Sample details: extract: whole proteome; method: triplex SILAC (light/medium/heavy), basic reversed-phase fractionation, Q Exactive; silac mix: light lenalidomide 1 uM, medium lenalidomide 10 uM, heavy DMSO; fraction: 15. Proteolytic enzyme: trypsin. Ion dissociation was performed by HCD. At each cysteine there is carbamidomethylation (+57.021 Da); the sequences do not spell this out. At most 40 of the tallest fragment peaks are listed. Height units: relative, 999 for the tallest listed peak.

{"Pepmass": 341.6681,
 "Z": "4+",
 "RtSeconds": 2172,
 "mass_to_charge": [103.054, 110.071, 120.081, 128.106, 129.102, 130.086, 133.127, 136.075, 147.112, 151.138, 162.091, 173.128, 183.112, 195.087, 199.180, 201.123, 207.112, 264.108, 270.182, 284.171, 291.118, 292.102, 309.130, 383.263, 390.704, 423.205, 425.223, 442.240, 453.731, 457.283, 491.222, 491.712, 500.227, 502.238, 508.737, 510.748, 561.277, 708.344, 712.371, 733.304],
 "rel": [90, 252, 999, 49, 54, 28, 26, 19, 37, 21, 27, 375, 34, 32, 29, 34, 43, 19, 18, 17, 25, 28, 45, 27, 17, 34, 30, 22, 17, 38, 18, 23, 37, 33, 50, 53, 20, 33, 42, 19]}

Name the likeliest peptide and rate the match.
FSINGHFYNHK
Match confidence: 99%

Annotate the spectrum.
y1 at 147.112 | y2 at 284.171 | y4 at 561.277 | y5 at 708.344 | y6²⁺ at 423.205 | y8²⁺ at 508.737 | y1-H2O at 129.102 | y1-NH3 at 130.086 | y8-NH3²⁺ at 500.227 | a2 at 207.112 | int. SI-CO at 173.128 | int. SI-H2O at 183.112 | int. GH at 195.087 | int. SI at 201.123 | int. NGH at 309.130 | imm H at 110.071 | imm F at 120.081 | imm Y at 136.075

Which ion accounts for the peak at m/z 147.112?
The peak at m/z 147.112 comes from y1, that is, the last residue (K), charge 1+.

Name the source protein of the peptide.
Ras association domain-containing protein 2 (RASSF2, P50749), residues 169 to 179; it is shared, with other genes numbering 1.

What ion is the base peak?
The ion imm F gives the peak at m/z 120.081; it corresponds to the immonium ion of phenylalanine.

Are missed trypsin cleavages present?
None.